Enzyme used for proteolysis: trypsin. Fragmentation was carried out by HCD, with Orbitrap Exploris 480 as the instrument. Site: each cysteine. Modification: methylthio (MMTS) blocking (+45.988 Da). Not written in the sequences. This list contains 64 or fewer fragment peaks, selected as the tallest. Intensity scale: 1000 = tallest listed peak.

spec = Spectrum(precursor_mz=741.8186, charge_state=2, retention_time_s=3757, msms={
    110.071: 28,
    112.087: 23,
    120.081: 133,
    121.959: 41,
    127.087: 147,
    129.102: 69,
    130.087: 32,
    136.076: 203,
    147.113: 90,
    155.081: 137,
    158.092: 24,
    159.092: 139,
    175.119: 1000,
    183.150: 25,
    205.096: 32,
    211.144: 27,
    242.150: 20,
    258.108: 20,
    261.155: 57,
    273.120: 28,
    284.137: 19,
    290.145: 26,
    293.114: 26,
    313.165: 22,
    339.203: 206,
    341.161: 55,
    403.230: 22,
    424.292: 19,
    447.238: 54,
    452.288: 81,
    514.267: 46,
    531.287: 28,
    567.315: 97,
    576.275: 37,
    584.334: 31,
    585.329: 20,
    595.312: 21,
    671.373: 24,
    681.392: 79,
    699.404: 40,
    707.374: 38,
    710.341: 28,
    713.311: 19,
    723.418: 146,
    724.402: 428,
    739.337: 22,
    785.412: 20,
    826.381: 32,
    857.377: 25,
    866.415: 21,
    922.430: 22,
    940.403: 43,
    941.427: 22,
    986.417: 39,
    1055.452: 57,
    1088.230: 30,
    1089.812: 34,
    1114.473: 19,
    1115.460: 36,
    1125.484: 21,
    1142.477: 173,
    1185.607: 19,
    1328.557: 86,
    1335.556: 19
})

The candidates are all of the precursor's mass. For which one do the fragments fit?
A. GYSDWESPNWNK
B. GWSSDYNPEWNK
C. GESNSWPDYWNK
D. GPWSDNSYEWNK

The answer is D, GPWSDNSYEWNK. Count the b and y ions that match: 4 for A, 5 for B, 4 for C and 13 for D.

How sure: 99%
Labelled peaks:
* 147.113 = y1
* 261.155 = y2
* 447.238 = y3
* 576.275 = y4
* 739.337 = y5
* 826.381 = y6
* 940.403 = y7
* 1055.452 = y8
* 1142.477 = y9
* 1328.557 = y10
* 713.311 = y11++
* 155.081 = b2
* 341.161 = b3
* 129.102 = y1-H2O
* 130.087 = y1-NH3
* 127.087 = a2
* 313.165 = a3
* 136.076 = imm(Y)
* 159.092 = imm(W)